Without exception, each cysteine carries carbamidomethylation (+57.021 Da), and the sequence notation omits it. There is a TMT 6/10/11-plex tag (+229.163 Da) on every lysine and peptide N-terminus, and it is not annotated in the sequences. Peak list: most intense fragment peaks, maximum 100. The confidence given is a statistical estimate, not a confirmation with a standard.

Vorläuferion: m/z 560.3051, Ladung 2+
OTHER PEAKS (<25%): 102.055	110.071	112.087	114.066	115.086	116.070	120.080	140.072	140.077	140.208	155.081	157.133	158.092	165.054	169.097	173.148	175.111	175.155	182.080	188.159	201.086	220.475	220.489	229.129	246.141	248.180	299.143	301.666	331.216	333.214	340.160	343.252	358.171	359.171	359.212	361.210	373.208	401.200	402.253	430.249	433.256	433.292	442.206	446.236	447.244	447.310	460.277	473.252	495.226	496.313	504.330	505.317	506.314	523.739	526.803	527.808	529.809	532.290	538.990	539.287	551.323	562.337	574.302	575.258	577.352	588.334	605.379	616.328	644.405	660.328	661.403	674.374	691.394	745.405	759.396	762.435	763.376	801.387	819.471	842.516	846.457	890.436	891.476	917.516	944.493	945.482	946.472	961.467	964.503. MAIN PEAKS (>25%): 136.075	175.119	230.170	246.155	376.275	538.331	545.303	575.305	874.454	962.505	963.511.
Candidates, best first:
1. MVDVAEAR [99%]
Molecular formula: C44[13C]4H83N12[15N]O15S
Monoisotopic mass: 1118.5957 Da
Precursor mass error: -0.0 ppm
Source protein: Ferrous iron transport protein B (feoB, A0ABX6NLI3)
Position in protein: 120-127
Neutral mass: 1118.596 Da
Termini: one end was not made by the enzyme
Marked peaks: 246.155 y2, 230.170 tag ion, 575.305 b3, 175.119 y1, 874.454 b6, 545.303 y5, 361.210 b1, 745.405 b5, 674.374 b4, 158.092 y1-NH3, 229.129 y2-NH3, 102.055 imm. E, 759.396 y7, 945.482 b7, 460.277 b2, 333.214 a1, 846.457 a6, 660.328 y6, 112.087 imm. R-NH3, 446.236 y4, 358.171 y3-NH3

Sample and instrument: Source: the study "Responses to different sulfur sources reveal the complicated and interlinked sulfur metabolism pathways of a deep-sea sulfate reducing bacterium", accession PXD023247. Source organism: Oceanidesulfovibrio marinus. Recorded for this sample: run type: fraction series; strain: CS1; material: cells. For digestion, trypsin was used. Run on Q Exactive Plus, fragmented with HCD.